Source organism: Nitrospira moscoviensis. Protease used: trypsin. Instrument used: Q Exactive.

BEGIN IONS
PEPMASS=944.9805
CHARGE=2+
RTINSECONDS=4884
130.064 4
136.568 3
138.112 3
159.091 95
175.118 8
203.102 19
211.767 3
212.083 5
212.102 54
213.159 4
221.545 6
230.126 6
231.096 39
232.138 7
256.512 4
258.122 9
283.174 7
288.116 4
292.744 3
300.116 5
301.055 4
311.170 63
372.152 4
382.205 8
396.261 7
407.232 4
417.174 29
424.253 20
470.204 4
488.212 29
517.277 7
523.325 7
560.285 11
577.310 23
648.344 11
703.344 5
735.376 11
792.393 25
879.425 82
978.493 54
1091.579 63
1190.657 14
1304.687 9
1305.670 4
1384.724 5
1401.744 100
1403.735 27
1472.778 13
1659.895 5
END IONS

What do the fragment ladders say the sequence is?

Since the precursor at m/z 944.9805 has charge 2+, its neutral mass is 1887.946 Da.

Reading the y ions from the C-terminus, with water plus a proton (19.018) as the start:
y1 175.118: +156.100 = R
y2 232.138: +57.020 = G
y? 577.310: +345.172 = a stretch that the mass alone does not identify
y? 648.344: +71.034 = A
y? 735.376: +87.032 = S
y? 792.393: +57.017 = G
y? 879.425: +87.032 = S
y? 978.493: +99.068 = V
y? 1091.579: +113.086 = L/I
y? 1190.657: +99.078 = V
y? 1304.687: +114.030 = N
y? 1401.744: +97.057 = P
y? 1472.778: +71.034 = A
Going from the last y ion to the whole peptide (MH+): 416.18 = a stretch that the mass alone does not identify

b ladder as read from the N-terminus, with a proton (1.007) as the base:
b2 231.096: +230.089 = possibly E + T
b3 417.174: +186.078 = W
b4 488.212: +71.038 = A

Partial sequence: (230.089 Da)WAPNVLVSGSA(345.172 Da)GR. L is written for L/I.

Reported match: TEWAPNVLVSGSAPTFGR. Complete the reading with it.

230.089: TE, 230.090 by calculation
345.172: PTF, 345.169 by calculation
Calculated mass 1887.948 Da; observed 1887.946 Da.

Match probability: 99%
Fragment assignments:
  159.091 imm. W
  175.118 y1
  203.102 a2
  212.102 int. PN
  213.159 int. VL
  230.126 int. WA-CO
  231.096 b2
  232.138 y2
  258.122 int. WA
  311.170 int. PNV
  382.205 int. APNV
  417.174 b3
  424.253 int. PNVL
  470.204 b4-H2O
  488.212 b4
  560.285 y5-NH3
  577.310 y5
  648.344 y6
  735.376 y7
  792.393 y8
  879.425 y9
  978.493 y10
  1091.579 y11
  1190.657 y12
  1304.687 y13
  1384.724 y14-NH3
  1401.744 y14
  1472.778 y15